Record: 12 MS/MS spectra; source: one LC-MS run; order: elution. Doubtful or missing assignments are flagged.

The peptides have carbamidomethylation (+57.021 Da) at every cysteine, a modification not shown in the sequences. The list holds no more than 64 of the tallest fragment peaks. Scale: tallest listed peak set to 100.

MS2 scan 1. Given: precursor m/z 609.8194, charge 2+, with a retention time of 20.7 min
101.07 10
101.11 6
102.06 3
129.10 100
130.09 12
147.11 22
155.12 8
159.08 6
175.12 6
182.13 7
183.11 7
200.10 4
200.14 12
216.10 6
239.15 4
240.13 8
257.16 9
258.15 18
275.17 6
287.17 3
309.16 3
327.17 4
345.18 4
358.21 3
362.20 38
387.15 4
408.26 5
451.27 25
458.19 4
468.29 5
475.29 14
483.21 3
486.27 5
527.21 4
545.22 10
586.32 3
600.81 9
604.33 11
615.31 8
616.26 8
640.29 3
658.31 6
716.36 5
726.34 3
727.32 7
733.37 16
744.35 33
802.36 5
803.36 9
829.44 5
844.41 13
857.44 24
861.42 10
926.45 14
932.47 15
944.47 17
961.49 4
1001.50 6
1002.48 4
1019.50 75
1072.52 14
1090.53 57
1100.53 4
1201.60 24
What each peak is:
147.11,y1
275.17,y2
362.20,y3
475.29,y4
604.33,y5
733.37,y6
861.42,y7
932.47,y8
1019.50,y9
1090.53,y10
200.14,b2
287.17,b3
358.21,b4
486.27,b5
615.31,b6
744.35,b7
857.44,b8
944.47,b9
1072.52,b10
129.10,y1-H2O
130.09,y1-NH3
257.16,y2-H2O
258.15,y2-NH3
345.18,y3-NH3
586.32,y5-H2O
844.41,y7-NH3
182.13,b2-H2O
183.11,b2-NH3
726.34,b7-H2O
727.32,b7-NH3
926.45,b9-H2O
101.11,a1
716.36,a7
829.44,a8
600.81,prec-H2O^2
159.08,internal AS
200.10,internal AQ
216.10,internal SQ
387.15,internal QEE
458.19,internal AQEE
101.07,Q immonium
102.06,E immonium
Match: KASAQEEISQK (near certain)

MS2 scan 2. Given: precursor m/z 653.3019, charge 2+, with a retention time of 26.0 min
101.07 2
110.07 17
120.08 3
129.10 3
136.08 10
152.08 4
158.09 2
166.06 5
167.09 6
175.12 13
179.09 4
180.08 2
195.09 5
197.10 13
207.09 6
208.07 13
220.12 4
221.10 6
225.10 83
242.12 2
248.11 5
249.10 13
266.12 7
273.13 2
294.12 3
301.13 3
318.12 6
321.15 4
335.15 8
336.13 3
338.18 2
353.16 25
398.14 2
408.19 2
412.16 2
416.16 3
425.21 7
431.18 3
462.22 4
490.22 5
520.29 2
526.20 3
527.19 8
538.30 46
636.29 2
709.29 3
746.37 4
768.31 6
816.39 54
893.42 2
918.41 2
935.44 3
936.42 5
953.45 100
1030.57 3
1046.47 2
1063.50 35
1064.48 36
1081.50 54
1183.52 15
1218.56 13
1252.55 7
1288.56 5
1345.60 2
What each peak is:
175.12,y1
338.18,y2
425.21,y3
538.30,y4
816.39,y6
953.45,y7
1081.50,y8
1218.56,y9
225.10,b2
353.16,b3
490.22,b4
768.31,b6
158.09,y1-NH3
321.15,y2-NH3
408.19,y3-NH3
520.29,y4-H2O
636.29,y5-NH3
935.44,y7-H2O
936.42,y7-NH3
1063.50,y8-H2O
1064.48,y8-NH3
207.09,b2-H2O
335.15,b3-H2O
336.13,b3-NH3
197.10,a2
462.22,a4
266.12,internal HQ
273.13,internal HY-CO
301.13,internal HY
416.16,internal HYD
101.07,Q immonium
110.07,H immonium
136.08,Y immonium
Match: SHQHYDLSYR (near certain)

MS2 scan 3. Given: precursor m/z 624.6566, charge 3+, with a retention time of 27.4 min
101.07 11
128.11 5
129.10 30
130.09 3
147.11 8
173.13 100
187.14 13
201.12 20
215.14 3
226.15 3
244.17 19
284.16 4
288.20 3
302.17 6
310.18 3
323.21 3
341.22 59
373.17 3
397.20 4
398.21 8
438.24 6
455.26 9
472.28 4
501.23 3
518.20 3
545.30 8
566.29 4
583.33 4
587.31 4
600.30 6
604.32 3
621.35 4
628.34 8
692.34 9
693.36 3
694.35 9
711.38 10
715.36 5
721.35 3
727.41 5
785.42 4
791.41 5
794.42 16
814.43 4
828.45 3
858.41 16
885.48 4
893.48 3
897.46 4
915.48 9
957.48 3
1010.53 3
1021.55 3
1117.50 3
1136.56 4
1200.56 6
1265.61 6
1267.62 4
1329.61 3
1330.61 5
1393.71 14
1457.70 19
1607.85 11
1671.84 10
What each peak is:
147.11,y1
244.17,y2
341.22,y3
455.26,y4
711.38,y6
858.41,y7
957.48,y8
1200.56,y10
1329.61,y11
1457.70,y12
1671.84,y14
201.12,b2
302.17,b3
915.48,b8
129.10,y1-H2O
130.09,y1-NH3
226.15,y2-H2O
323.21,y3-H2O
438.24,y4-NH3
566.29,y5-NH3
694.35,y6-NH3
794.42,y7-CH4SO
893.48,y8-CH4SO
1136.56,y10-CH4SO
1265.61,y11-CH4SO
1393.71,y12-CH4SO
284.16,b3-H2O
897.46,b8-H2O
173.13,a2
187.14,internal TI-CO
215.14,internal TI
373.17,internal KED
472.28,internal TIKE
501.23,internal KEDQ
518.20,internal M(ox)QQN
101.07,Q immonium
1330.61,y11 M+1
Match: TVTIKEDQVM(ox)QQNPPK (near certain)

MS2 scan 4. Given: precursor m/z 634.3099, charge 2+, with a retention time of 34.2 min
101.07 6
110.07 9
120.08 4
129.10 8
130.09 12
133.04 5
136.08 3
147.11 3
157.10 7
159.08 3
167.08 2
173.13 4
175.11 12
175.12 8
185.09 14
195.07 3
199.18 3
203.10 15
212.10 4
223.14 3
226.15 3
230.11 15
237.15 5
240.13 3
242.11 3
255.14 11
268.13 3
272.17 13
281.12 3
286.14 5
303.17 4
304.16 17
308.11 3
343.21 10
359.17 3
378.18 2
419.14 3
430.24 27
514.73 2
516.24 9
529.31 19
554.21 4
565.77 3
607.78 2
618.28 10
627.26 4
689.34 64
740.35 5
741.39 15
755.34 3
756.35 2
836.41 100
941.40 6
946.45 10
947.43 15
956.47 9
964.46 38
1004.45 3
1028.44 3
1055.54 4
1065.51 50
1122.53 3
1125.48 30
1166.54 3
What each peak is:
175.12,y1
272.17,y2
343.21,y3
430.24,y4
529.31,y5
689.34,y6
836.41,y7
964.46,y8
1065.51,y9
203.10,b2
255.14,y2-NH3
946.45,y8-H2O
947.43,y8-NH3
185.09,b2-H2O
286.14,b3-H2O
175.11,a2
159.08,internal SA
212.10,internal TQ-H2O
230.11,internal TQ
308.11,internal FC
101.07,Q immonium
120.08,F immonium
133.04,C(cam) immonium
Match: TTTQFCVSAPR (near certain)

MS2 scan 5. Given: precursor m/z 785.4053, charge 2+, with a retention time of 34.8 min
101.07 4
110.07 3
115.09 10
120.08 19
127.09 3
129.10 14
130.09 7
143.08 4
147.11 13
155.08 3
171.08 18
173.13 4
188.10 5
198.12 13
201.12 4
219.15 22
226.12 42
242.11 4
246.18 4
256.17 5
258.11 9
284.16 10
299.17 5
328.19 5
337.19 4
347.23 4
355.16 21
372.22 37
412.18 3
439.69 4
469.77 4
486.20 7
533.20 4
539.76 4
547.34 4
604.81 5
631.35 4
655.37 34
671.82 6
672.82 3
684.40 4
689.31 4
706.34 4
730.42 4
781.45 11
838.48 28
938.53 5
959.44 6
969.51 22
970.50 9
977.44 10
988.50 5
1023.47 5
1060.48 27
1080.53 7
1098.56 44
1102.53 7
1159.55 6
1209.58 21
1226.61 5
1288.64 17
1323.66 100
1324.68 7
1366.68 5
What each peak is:
147.11,y1
246.18,y2
347.23,y3
547.34,y5
684.40,y6
781.45,y7
838.48,y8
969.51,y9
1098.56,y10
1226.61,y11
1323.66,y12
1023.47,b9
129.10,y1-H2O
130.09,y1-NH3
1209.58,y11-NH3
604.81,y11-H2O^2
219.15,a2
127.09,internal GP-CO
155.08,internal GP
173.13,internal TV-CO
198.12,internal PQ-CO
201.12,internal TV
226.12,internal PQ
258.11,internal QE
355.16,internal PQE
101.07,Q immonium
110.07,H immonium
120.08,F immonium
Match: FVPQEMGPHTVTVK (near certain)
Probable co-eluting peptide: TTQQNISNVSYKEEVGAGTAVR (3+, m/z 784.73): y7 631.35, y8 730.42, y10 988.50, y13 1366.68

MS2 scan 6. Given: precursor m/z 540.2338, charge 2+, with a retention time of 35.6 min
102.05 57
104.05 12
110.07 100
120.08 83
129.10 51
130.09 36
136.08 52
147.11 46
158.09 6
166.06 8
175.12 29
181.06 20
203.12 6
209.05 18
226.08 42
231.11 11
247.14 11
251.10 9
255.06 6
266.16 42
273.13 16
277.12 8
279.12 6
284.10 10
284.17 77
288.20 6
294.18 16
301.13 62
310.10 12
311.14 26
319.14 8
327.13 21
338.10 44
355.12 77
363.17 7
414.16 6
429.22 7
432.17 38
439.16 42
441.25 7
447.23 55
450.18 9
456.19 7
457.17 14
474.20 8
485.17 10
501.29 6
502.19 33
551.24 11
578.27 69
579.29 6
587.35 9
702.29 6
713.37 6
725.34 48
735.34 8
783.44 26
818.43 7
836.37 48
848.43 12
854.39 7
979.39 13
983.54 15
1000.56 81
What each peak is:
147.11,y1
284.17,y2
447.23,y3
578.27,y4
725.34,y5
363.17,y5^2
854.39,y6
226.08,b2
355.12,b3
502.19,b4
129.10,y1-H2O
130.09,y1-NH3
266.16,y2-H2O
429.22,y3-H2O
836.37,y6-H2O
209.05,b2-NH3
338.10,b3-NH3
485.17,b4-NH3
327.13,a3
474.20,a4
273.13,internal YH-CO
277.12,internal EF
279.12,internal FM
301.13,internal YH
432.17,internal MYH
102.05,E immonium
104.05,M immonium
110.07,H immonium
120.08,F immonium
136.08,Y immonium
Match: (pyro)-QNEFMYHK (near certain)

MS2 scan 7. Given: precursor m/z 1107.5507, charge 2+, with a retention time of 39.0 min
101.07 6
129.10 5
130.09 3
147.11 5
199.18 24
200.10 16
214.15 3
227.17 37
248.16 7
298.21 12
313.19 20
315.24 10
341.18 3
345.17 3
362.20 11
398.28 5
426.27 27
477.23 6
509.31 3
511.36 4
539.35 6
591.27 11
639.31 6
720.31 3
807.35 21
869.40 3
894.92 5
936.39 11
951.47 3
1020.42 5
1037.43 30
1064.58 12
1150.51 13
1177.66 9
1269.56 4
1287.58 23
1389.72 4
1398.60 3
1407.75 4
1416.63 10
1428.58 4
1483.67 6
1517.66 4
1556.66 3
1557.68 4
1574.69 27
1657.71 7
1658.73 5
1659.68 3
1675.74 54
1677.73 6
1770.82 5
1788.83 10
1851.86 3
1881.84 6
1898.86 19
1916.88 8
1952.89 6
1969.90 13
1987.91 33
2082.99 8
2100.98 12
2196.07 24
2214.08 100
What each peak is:
147.11,y1
248.16,y2
362.20,y3
477.23,y4
591.27,y5
720.31,y6
807.35,y7
936.39,y8
1037.43,y9
1150.51,y10
1287.58,y11
1416.63,y12
1517.66,y13
1574.69,y14
1675.74,y15
1788.83,y16
894.92,y16^2
1916.88,y17
1987.91,y18
2100.98,y19
227.17,b2
298.21,b3
426.27,b4
539.35,b5
1064.58,b10
1177.66,b11
1407.75,b13
129.10,y1-H2O
130.09,y1-NH3
345.17,y3-NH3
1269.56,y11-H2O
1398.60,y12-H2O
1770.82,y16-H2O
1898.86,y17-H2O
1969.90,y18-H2O
2082.99,y19-H2O
1389.72,b13-H2O
199.18,a2
398.28,a4
511.36,a5
2214.08,prec
200.10,internal AQ
313.19,internal LAQ
101.07,Q immonium
Match: ILAQITGTEHLTESENDNTK (near certain)

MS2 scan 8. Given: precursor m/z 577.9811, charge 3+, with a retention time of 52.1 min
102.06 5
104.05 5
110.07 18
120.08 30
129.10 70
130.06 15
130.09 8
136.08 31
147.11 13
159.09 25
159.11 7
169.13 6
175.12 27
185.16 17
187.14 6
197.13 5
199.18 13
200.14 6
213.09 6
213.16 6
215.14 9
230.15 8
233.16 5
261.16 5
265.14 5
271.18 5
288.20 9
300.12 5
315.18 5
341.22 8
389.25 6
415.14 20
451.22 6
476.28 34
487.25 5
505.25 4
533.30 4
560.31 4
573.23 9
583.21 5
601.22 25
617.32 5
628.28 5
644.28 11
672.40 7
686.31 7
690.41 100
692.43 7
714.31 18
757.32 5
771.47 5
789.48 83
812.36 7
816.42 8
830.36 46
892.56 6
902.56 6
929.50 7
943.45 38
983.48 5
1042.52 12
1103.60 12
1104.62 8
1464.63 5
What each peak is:
175.12,y1
288.20,y2
389.25,y3
476.28,y4
690.41,y6
789.48,y7
902.56,y8
230.15,b2
830.36,b7
943.45,b8
1042.52,b9
271.18,y2-NH3
560.31,y5-NH3
672.40,y6-H2O
771.47,y7-H2O
185.16,internal IV-CO
187.14,internal IT-CO
197.13,internal IT-H2O
213.09,internal PD
213.16,internal IV
215.14,internal IT
300.12,internal PDS
415.14,internal PDSD
601.22,internal PDSDW
714.31,internal PDSDWI
159.09,W immonium
Match: TKPDSDWIVITSTLR (near certain)

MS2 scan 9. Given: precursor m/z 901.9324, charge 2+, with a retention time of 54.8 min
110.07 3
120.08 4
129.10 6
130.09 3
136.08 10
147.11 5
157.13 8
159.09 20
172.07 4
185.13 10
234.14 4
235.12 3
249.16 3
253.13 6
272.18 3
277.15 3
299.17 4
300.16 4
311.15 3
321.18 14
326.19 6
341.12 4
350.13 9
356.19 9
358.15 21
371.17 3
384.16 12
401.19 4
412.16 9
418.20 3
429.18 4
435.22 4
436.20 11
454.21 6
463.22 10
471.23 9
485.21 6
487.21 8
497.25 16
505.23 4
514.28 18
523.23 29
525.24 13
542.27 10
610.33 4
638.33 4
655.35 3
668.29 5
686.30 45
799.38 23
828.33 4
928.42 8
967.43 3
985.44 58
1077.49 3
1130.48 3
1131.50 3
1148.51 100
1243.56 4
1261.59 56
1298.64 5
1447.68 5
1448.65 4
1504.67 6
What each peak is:
147.11,y1
234.14,y2
321.18,y3
436.20,y4
523.23,y5
686.30,y6
799.38,y7
928.42,y8
985.44,y9
1148.51,y10
1261.59,y11
1447.68,y12
185.13,b2
299.17,b3
356.19,b4
542.27,b5
655.35,b6
129.10,y1-H2O
130.09,y1-NH3
418.20,y4-H2O
505.23,y5-H2O
668.29,y6-H2O
967.43,y9-H2O
525.24,b5-NH3
638.33,b6-NH3
157.13,a2
514.28,a5
172.07,internal NG
249.16,internal IY-CO
277.15,internal IY
300.16,internal GEI
350.13,internal YGE
358.15,internal NGW
429.18,internal ANGW
463.22,internal IYGE
471.23,internal NGWI
136.08,Y immonium
159.09,W immonium
Match: LANGWIYGEIYSDSSK (near certain)

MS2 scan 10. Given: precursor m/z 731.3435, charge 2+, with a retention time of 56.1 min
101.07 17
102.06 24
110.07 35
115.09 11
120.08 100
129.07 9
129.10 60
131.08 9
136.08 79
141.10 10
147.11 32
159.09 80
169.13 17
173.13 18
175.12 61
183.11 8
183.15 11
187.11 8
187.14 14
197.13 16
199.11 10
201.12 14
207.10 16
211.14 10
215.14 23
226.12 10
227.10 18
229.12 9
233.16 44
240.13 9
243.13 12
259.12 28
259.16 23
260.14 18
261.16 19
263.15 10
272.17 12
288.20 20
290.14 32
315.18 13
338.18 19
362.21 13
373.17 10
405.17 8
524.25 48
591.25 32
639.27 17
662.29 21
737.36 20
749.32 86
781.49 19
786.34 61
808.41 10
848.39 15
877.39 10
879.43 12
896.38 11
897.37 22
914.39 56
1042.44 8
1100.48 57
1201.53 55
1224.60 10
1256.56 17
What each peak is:
175.12,y1
338.18,y2
524.25,y4
639.27,y5
786.34,y6
914.39,y7
1100.48,y8
1201.53,y9
261.16,b2
362.21,b3
896.38,y7-H2O
897.37,y7-NH3
233.16,a2
187.14,internal LT-CO
197.13,internal LT-H2O
215.14,internal LT
101.07,Q immonium
102.06,E immonium
120.08,F immonium
136.08,Y immonium
159.09,W immonium
Match: FLTWQFDGEYR (near certain)

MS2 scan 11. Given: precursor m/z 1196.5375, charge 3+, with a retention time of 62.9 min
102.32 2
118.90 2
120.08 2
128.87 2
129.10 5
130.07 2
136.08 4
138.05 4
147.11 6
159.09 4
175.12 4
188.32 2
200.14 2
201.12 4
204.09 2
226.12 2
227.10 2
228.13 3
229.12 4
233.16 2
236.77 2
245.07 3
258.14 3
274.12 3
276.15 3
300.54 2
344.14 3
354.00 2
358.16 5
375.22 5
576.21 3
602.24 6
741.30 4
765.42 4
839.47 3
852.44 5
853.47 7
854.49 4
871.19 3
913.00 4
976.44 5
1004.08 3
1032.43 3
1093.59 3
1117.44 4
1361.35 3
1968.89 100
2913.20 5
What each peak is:
147.11,y1
276.15,y2
375.22,y3
765.42,y6
852.44,y7
1093.59,y9
1968.89,y17
229.12,b2
358.16,b3
1032.43,b9
129.10,y1-H2O
258.14,y2-H2O
976.44,y17-NH3^2
201.12,a2
227.10,internal PE
245.07,internal DE
274.12,internal SW
344.14,internal DEV
602.24,internal PPEYD
136.08,Y immonium
159.09,W immonium
Match: IDEVSCDNVSISWNPPEYDGGCQISNYIVEK (very likely)

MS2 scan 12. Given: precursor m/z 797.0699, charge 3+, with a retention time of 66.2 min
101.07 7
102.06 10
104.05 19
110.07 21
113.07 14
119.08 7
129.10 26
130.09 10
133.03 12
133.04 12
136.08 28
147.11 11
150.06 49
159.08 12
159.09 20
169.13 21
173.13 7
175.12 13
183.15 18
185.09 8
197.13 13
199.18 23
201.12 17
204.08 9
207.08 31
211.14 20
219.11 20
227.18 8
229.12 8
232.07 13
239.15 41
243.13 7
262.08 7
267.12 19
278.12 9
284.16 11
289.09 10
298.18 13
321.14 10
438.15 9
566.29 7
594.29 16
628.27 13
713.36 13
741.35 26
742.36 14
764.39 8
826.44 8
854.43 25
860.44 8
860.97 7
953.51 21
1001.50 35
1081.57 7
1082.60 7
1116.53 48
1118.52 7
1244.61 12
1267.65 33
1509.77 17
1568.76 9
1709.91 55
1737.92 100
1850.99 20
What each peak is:
175.12,y1
953.51,y9
1081.57,y10
1267.65,y11
267.12,a2
101.07,Q immonium
104.05,M immonium
110.07,H immonium
136.08,Y immonium
159.09,W immonium
Match: YMSSGPVVAMVWQGLDVVHASR (toss-up)

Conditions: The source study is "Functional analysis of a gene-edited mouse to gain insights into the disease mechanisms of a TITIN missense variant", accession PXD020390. Taxonomy: Mus musculus. The study characterises a CRISPR-edited mouse carrying the titin A178D missense variant, which is linked to non-compaction and dilated cardiomyopathy, to find the disease mechanism. Unsupervised proteomics compared hearts from wild-type and homozygous A178D littermates, with the myofilament and cytoplasmic protein fractions analysed separately. Heart proteins fractionated into myofilament and cytoplasmic fractions; digestion on S-Trap 96-well plates following the manufacturer's protocol; LC-MS/MS on a Q Exactive. The sample: material: heart. Enzyme: trypsin. The mass spectrometer used for acquisition was Q Exactive.